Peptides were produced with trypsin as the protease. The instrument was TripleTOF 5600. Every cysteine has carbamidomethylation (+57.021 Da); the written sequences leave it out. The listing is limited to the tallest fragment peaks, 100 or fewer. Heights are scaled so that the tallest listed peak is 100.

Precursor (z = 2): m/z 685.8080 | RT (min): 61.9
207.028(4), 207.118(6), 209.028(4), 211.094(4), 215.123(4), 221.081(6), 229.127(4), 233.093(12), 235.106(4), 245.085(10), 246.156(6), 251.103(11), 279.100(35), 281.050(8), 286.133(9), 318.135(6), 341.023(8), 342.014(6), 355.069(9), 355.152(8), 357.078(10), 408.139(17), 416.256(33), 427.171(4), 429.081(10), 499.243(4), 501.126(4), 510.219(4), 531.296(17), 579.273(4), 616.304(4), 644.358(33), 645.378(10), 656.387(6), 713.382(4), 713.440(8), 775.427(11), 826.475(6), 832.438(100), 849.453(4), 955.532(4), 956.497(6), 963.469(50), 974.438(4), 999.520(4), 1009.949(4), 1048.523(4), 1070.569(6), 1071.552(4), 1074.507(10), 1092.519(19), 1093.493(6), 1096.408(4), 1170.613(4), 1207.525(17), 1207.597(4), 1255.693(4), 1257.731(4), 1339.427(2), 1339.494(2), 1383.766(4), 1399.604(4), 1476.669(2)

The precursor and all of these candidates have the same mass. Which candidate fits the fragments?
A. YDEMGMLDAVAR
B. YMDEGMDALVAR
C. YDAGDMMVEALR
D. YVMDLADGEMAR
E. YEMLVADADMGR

Choice A (YDEMGMLDAVAR). Matched b and y ions per candidate: 10 for A, 4 for B, 3 for C, 2 for D and 1 for E.

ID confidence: 0.99
What each peak is: {"y2-NH3": 229.127, "y2": 246.156, "a2": 251.103, "b2": 279.100, "b3": 408.139, "y4": 416.256, "y5": 531.296, "y7": 775.427, "y8": 832.438, "y9": 963.469, "y10-H2O": 1074.507, "y10": 1092.519, "y11": 1207.525}